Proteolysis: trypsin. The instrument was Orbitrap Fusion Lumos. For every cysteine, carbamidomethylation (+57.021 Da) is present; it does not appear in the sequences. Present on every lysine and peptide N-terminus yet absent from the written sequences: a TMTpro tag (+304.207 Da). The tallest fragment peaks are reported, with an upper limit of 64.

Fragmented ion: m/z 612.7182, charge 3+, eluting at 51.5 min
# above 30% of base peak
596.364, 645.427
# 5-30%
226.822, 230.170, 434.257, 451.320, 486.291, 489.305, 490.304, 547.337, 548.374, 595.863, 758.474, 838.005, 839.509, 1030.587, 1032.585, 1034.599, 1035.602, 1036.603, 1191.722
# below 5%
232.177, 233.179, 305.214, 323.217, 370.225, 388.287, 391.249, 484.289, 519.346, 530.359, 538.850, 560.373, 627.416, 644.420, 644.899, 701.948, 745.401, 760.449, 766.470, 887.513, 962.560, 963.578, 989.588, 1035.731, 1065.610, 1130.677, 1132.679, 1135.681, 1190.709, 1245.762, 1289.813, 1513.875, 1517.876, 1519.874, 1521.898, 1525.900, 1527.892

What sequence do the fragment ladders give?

Precursor record: m/z 612.7182 | charge 3+ | neutral mass 1835.133 Da.

y series from the C-terminal end, starting value H2O + H+ (19.018):
y1 451.320: +432.302 = K(+304.21)
y2 548.374: +97.054 = P
y3 645.427: +97.053 = P
y4 760.449: +115.022 = D
y6 1289.813: +529.364 = maybe K(+304.21) + P; order not shown
Delta (MH+ - last y): 546.33 = maybe E + L/I, or N + Q, after taking off the terminal +304.21; order not shown

The b-ion series, read from the N-terminus, with a start of 1.007 (one proton):
b1 434.257: +433.250 = E with the terminal +304.21
b2 547.337: +113.080 = L/I
b ion 1191.722: +644.385 = a gap, not read here
Gap between the last b ion and the whole peptide (MH+, less water): 626.41 = a gap, not read here

The steps fix EL{529.364}DPPK, where a mass stands for residues that they leave open. Mass does not tell L from I, so L stands for either.

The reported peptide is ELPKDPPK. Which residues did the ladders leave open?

529.364 = PK(tmtpro) (calculated 529.355)
The whole peptide comes to 1835.134 Da, against 1835.133 measured.

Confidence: high, 99%
Annotation: 451.320 y1, 548.374 y2, 645.427 y3, 323.217 y3(2+), 760.449 y4, 1289.813 y6, 701.948 y7(2+), 434.257 b1, 547.337 b2, 538.850 b4(2+), 1191.722 b5, 596.364 b5(2+), 644.899 b6(2+), 530.359 y2-H2O, 627.416 y3-H2O, 519.346 a2, 758.474 int. LPKD, 305.214 whole tag